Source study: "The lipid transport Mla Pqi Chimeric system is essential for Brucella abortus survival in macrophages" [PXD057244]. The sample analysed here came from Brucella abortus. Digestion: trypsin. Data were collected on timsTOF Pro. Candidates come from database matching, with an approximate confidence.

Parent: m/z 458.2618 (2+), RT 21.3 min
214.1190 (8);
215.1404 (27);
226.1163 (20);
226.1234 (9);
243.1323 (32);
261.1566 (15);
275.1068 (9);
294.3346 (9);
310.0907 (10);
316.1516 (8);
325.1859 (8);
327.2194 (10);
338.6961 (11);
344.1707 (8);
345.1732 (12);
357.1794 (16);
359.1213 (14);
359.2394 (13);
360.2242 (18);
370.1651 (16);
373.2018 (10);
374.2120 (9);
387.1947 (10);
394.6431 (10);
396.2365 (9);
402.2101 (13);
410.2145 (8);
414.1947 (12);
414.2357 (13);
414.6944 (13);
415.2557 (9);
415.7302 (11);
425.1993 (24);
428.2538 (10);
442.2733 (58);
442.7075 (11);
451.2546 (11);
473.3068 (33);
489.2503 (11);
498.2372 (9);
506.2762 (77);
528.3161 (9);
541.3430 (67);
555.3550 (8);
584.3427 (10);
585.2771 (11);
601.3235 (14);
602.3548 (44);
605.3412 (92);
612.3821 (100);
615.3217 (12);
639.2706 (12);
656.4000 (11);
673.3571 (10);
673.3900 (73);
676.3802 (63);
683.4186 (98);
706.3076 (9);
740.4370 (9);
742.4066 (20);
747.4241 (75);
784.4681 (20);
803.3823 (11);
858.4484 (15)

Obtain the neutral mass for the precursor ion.
By the relation M = (m/z − 1.00728) × 2, M is 914.509 Da.

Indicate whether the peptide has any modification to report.
Modifications to report: none.

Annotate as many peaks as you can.
261.1566	y2
360.2242	y3
473.3068	y4
602.3548	y5
673.3900	y6
243.1323	b2
584.3427	y5-H2O
425.1993	b4-H2O
215.1404	a2

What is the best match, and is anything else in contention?
ELAEIVNK
P(correct): 99%
Could also be: n/a